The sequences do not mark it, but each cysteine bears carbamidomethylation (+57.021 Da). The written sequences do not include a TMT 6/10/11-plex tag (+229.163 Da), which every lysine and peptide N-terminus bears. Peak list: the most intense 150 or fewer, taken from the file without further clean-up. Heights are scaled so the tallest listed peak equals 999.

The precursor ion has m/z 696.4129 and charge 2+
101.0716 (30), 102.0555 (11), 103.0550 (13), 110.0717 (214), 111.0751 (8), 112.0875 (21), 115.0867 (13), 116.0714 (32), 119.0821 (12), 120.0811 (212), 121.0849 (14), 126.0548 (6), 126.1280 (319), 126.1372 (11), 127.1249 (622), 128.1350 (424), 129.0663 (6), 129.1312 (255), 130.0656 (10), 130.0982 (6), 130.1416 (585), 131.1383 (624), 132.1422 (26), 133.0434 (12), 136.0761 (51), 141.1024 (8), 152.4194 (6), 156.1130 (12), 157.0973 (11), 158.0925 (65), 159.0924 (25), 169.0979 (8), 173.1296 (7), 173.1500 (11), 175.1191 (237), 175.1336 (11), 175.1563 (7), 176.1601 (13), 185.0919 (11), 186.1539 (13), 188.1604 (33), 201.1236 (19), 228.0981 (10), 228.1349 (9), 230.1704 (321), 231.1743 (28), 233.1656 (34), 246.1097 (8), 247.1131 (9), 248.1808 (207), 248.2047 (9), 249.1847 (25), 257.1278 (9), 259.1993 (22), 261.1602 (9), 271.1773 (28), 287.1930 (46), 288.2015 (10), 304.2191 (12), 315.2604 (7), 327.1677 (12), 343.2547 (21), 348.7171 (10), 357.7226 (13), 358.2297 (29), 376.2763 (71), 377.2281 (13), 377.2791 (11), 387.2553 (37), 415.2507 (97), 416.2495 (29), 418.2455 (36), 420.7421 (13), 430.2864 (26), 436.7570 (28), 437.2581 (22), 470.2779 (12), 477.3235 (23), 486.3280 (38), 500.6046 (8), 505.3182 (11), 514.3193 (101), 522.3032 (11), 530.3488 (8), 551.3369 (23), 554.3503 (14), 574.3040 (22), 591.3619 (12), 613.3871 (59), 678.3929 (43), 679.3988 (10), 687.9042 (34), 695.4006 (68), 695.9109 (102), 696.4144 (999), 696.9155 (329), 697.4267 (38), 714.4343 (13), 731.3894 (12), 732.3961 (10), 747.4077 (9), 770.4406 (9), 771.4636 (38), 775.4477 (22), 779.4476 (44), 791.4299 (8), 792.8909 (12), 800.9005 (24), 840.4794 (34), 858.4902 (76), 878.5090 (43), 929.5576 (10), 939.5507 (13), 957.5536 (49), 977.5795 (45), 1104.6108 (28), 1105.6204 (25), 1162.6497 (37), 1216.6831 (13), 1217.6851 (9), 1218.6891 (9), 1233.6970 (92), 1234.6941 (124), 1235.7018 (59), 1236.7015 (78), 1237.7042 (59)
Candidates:
1) GQVVTGSVFLR 0.99
Modifications: only the fixed ones
Chemical formula: C60[13C]4H107N16[15N]O17
Mass error: -1.6 ppm
Backbone bonds with an ion: 10 of 10
Protein: C4a anaphylatoxin (A0ABI7YU38)
Organism: Felis catus
Neutral mass: 1390.811 Da
Residues whose order the peaks leave open: none
Fragment ions:
| m/z | ion |
|---|---|
| 696.4144 | parent^2 |
| 131.1383 | tag reporter |
| 127.1249 | tag reporter |
| 130.1416 | tag reporter |
| 128.1350 | tag reporter |
| 696.9155 | parent^2 iso1 |
| 230.1704 | whole tag |
| 126.1280 | tag reporter |
| 129.1312 | tag reporter |
| 175.1191 | y1 |
| 120.0811 | F immonium |
| 514.3193 | b3 |
| 415.2507 | b2 |
| 858.4902 | b7 |
| 158.0925 | y1-17 |
| 613.3871 | b4 |
| 957.5536 | b8 |
| 287.1930 | b1 |
| 977.5795 | y9 |
| 779.4476 | y7 |
| 878.5090 | y8 |
| 678.3929 | y6 |
| 771.4636 | b6 |
| 486.3280 | a3 |
| 387.2553 | a2 |
| 418.2455 | y3-17 |
| 233.1656 | FL-28 internal |
| 687.9042 | parent-17^2 |
| 840.4794 | b7-18 |
| 101.0716 | Q immonium |
| 231.1743 | whole tag iso1 |
| 271.1773 | y2-17 |
| 132.1422 | tag reporter iso1 |
| 259.1993 | a1 |
| 112.0875 | R-17 immonium |
| 201.1236 | VT internal |
| 121.0849 | F immonium iso1 |
| 939.5507 | b8-18 |
| 714.4343 | b5 |
| 679.3988 | y6 iso1 |
| 228.0981 | TGS-18 internal |
| 929.5576 | a8 |
| 288.2015 | y2 |
| 261.1602 | FL internal |
| 228.1349 | QV internal |
| 246.1097 | TGS internal |
| 173.1296 | VT-28 internal |

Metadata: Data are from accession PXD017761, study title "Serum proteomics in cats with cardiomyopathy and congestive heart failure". Organism of origin: Felis catus. Experimental condition: material: serum. The digestion used trypsin. Which instrument? Q Exactive.